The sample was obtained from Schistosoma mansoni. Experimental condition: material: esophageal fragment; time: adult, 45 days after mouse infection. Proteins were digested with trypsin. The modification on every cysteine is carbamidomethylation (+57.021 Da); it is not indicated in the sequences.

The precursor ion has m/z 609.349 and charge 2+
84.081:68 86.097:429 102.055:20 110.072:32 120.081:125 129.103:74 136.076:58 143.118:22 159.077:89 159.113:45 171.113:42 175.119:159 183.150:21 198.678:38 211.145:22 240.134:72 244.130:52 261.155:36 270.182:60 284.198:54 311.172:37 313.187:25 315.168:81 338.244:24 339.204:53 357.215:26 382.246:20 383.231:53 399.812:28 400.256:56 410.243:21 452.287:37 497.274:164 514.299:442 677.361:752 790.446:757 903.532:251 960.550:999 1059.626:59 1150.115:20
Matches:
1) ASVGLLYPLER (confidence 0.99)
Mods: none
Theoretical neutral mass: 1216.6816 Da
Share of listed intensity explained: 86%
Bonds covered: 7 of 10
Neutral mass: 1216.683 Da
Order not fixed by the main ion series: A1-S2, P8-E10
Fragment matches:
y1 +R	175.119
y4 +PLE	514.299
y5 +Y	677.361
y6 +L	790.446
y7 +L	903.532
y8 +G	960.550
y9 +V	1059.626
b2 +AS	159.077
b4 +VG	315.168
y4-NH3	497.274
b3-H2O	240.134
b5-H2O	410.243
int. GL-CO	143.118
int. GL	171.113
int. PL-CO	183.150
int. PL	211.145
int. SVG	244.130
int. VGL	270.182
int. GLL	284.198
int. SVGL	357.215
imm(L/I)	86.097
imm(E)	102.055
imm(Y)	136.076